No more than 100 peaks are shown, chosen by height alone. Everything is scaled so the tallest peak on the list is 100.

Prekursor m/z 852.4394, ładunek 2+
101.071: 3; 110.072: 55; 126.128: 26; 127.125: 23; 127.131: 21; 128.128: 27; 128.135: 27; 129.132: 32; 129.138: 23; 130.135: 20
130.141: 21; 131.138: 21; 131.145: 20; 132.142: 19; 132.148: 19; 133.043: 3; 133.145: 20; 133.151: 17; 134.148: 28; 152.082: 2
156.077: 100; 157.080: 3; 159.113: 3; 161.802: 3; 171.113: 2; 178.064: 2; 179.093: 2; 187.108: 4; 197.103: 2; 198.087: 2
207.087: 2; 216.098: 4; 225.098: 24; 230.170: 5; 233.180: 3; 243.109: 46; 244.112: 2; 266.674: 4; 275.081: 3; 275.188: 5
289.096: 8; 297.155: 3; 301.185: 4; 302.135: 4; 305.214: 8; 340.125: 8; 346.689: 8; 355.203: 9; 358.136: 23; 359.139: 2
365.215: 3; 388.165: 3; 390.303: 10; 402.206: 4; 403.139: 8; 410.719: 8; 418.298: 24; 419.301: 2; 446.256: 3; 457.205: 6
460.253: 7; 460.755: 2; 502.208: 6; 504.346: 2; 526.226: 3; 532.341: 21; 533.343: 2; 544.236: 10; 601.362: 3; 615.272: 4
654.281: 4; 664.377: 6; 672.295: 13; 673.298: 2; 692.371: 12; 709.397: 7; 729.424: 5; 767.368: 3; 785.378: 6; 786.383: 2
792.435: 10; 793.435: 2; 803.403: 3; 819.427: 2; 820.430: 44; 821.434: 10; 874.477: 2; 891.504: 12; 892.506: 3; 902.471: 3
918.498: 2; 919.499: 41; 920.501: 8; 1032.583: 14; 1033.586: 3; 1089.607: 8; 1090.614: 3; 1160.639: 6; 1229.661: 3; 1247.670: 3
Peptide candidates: {"(+304.21)-LNC(+57.02)QVIGASVDSH": "99%"}
PTMs: a TMTpro tag on the N-terminus and carbamidomethylation on C3; Elemental formula: C65[13C]7H119N19[15N]2O24S; Monoisotopic mass: 1702.8633 Da; Precursor error: +0.5 ppm; Matched intensity: 91%; Bond coverage: 12 of 12; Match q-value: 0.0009; Protein match: Peroxiredoxin-1 (PRDX1, Q06830); Order not shown by the fragments: none
Marked peaks: 101.071 (Q immonium); 110.072 (H immonium); 126.128 (reporter ion); 127.125 (reporter ion); 127.131 (reporter ion); 128.128 (reporter ion); 128.135 (reporter ion); 129.132 (reporter ion); 129.138 (reporter ion); 130.135 (reporter ion); 130.141 (reporter ion); 131.138 (reporter ion); 131.145 (reporter ion); 132.142 (reporter ion); 132.148 (reporter ion); 133.043 (C(cam) immonium); 133.145 (reporter ion); 133.151 (reporter ion); 134.148 (reporter ion); 156.077 (y1); 157.080 (y1+i); 159.113 (int. SV-CO); 171.113 (int. IG); 187.108 (int. SV); 198.087 (int. GAS-H2O); 216.098 (int. GAS); 225.098 (y2-H2O); 243.109 (y2); 244.112 (y2+i); 275.081 (int. NC(+57.02)); 289.096 (int. C(+57.02)Q); 302.135 (int. SVD); 305.214 (tag ion); 340.125 (y3-H2O); 358.136 (y3); 359.139 (y3+i); 388.165 (int. C(+57.02)QV); 390.303 (a1); 403.139 (int. NC(+57.02)Q); 418.298 (b1); 419.301 (b1+i); 457.205 (y4); 502.208 (int. NC(+57.02)QV); 504.346 (a2); 526.226 (y5-H2O); 532.341 (b2); 533.343 (b2+i); 544.236 (y5); 615.272 (y6); 654.281 (y7-H2O); 664.377 (a3); 672.295 (y7); 673.298 (y7+i); 692.371 (b3); 767.368 (y8-H2O); 785.378 (y8); 786.383 (y8+i); 792.435 (a4); 793.435 (a4+i); 803.403 (b4-NH3); 820.430 (b4); 821.434 (b4+i); 891.504 (a5); 892.506 (a5+i); 902.471 (b5-NH3); 919.499 (b5); 920.501 (b5+i); 1032.583 (b6); 1033.586 (b6+i); 1089.607 (b7); 1090.614 (b7+i); 1160.639 (b8); 1229.661 (b9-H2O); 1247.670 (b9)

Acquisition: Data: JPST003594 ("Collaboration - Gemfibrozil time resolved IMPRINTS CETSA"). The material is from Homo sapiens. PC3 cells treated with gemfibrozil or DMSO, heat-challenged at several temperatures, soluble proteins digested, TMT16 labelled and pooled per temperature, fractionated offline, analysed on a Q Exactive. Sample details: strain: PC3; fraction: 8. Proteins were proteolysed with trypsin. The fragmentation method was HCD, and the measurements were made on Q Exactive.